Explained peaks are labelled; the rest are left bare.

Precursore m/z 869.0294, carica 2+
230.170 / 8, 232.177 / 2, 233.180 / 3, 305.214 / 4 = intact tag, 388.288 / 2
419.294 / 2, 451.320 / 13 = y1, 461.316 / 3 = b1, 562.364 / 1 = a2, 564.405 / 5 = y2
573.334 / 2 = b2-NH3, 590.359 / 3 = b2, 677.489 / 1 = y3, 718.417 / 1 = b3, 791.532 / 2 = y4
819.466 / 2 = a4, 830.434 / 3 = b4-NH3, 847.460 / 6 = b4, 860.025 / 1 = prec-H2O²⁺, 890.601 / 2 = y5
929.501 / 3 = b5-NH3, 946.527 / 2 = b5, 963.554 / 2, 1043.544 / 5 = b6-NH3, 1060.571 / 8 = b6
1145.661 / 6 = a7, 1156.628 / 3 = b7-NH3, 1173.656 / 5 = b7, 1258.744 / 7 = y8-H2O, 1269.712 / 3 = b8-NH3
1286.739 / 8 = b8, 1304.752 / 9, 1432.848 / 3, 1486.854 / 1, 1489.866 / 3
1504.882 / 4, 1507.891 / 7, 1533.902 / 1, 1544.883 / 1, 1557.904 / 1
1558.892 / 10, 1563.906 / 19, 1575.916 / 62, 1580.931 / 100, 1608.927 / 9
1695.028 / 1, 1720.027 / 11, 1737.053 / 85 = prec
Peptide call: (+304.21)-REQEVNILK(+304.21), 0.99
Modified residues: a TMTpro tag on the N-terminus and a TMTpro tag on K9
Elemental formula: C64[13C]14H135N17[15N]4O22
Monoisotopic mass: 1736.0442 Da
Protein's organism: Homo sapiens
Residues whose order the peaks leave open: none

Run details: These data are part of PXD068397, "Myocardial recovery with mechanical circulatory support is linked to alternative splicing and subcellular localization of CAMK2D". Sample organism: Homo sapiens. The digesting enzyme was trypsin. Acquired on Q Exactive HF-X. Peaks come from MaxQuant's processed lists, in which most multiply charged fragments are given as 1+.